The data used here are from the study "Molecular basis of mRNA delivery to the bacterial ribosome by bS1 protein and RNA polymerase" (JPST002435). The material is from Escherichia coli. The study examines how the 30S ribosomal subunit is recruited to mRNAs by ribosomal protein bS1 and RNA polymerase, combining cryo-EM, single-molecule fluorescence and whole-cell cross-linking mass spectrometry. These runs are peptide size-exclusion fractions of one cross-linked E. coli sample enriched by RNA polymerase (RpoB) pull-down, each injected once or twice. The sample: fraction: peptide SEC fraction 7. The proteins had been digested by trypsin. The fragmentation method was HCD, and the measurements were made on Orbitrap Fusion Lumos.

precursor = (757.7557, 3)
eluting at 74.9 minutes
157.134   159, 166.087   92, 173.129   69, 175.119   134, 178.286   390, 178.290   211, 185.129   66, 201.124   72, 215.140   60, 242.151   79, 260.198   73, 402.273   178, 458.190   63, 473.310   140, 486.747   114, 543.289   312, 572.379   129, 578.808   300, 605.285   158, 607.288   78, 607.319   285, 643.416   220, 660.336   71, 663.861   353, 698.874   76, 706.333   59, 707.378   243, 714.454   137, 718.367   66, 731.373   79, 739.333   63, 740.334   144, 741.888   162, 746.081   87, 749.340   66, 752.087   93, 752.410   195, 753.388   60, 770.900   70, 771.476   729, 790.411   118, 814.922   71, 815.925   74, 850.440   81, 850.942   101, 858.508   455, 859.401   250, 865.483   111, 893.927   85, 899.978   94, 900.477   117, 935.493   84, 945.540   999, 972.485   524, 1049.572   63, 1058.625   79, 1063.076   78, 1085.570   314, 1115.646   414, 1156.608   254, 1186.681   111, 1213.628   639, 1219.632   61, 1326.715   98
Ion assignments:
* 260.198 = y2 +LK
* 402.273 = y4 +AA
* 473.310 = y5 +A
* 572.379 = y6 +V
* 643.416 = y7 +A
* 714.454 = y8 +A
* 771.476 = y9 +G
* 858.508 = y10 +S
* 945.540 = y11 +S
* 1058.625 = y12 +I
* 1115.646 = y13 +G
* 1186.681 = y14 +A
* 201.124 = b3++ +RLM
* 859.401 = b7
* 972.485 = b8 +I
* 486.747 = b8++
* 1085.570 = b9 +L
* 543.289 = b9++
* 1156.608 = b10 +A
* 578.808 = b10++
* 1213.628 = b11 +G
* 607.319 = b11++
* 1326.715 = b12 +I
* 663.861 = b12++
* 707.378 = b13++ +S
* 814.922 = b16++ +SGA
* 850.440 = b17++ +A
* 899.978 = b18++ +V
* 935.493 = b19++ +A
* 1063.076 = b22++ +AAL
* 1049.572 = y22-NH3++
* 741.888 = b14-H2O++
* 157.134 = int. LA-CO
* 185.129 = int. LA
* 242.151 = int. LAG
* 850.942 = b17++ 13C
* 900.477 = b18++ 13C
Call: RLMEEE[Methyl]GILAGISSGAAVAAALK
Posterior probability: 0.25
Close rivals: RLMEE[Methyl]EGILAGISSGAAVAAALK (prob. 0.25); RLME[Methyl]EEGILAGISSGAAVAAALK (prob. 0.25); R[Methyl]LMEEEGILAGISSGAAVAAALK (prob. 0.15)
Same sequence; the site is what is uncertain.
Taxon: Escherichia coli